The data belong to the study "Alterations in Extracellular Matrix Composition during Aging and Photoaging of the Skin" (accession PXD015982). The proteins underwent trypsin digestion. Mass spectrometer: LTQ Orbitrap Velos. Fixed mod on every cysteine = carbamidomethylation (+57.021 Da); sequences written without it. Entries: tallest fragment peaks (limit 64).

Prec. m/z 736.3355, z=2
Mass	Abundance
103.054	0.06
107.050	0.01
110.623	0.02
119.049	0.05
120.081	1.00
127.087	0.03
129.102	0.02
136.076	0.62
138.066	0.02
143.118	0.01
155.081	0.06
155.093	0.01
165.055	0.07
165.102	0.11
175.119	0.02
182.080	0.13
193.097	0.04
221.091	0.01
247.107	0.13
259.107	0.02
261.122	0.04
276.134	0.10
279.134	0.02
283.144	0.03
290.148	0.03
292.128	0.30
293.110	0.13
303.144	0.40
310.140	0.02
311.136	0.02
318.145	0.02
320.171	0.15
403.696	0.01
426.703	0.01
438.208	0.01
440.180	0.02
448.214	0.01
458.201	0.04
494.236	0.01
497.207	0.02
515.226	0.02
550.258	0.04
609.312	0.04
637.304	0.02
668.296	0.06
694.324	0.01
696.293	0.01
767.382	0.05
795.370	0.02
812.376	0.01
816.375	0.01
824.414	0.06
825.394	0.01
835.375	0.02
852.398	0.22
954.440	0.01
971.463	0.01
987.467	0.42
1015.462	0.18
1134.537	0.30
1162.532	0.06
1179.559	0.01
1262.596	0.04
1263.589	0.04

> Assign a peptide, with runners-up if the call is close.
- YRPGYGTGYFQY (0.99)

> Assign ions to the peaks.
imm F	120.081
PG-CO internal	127.087
imm Y	136.076
PG internal	155.081
y1	182.080
GY-CO internal	193.097
GY internal	221.091
FQ internal	276.134
YF-CO internal	283.144
y2-H2O	292.128
y2-NH3	293.110
b2-NH3	303.144
y2	310.140
YF internal	311.136
PGY internal	318.145
b2	320.171
b8++	426.703
y3-NH3	440.180
a5	609.312
b5	637.304
b6	694.324
a7	767.382
b7	795.370
b8	852.398
a9	987.467
b9	1015.462
a10	1134.537
b10	1162.532

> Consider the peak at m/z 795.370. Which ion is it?
Assignment for m/z 795.370: b7, i.e. the first 7 residues (YRPGYGT), charge 1+.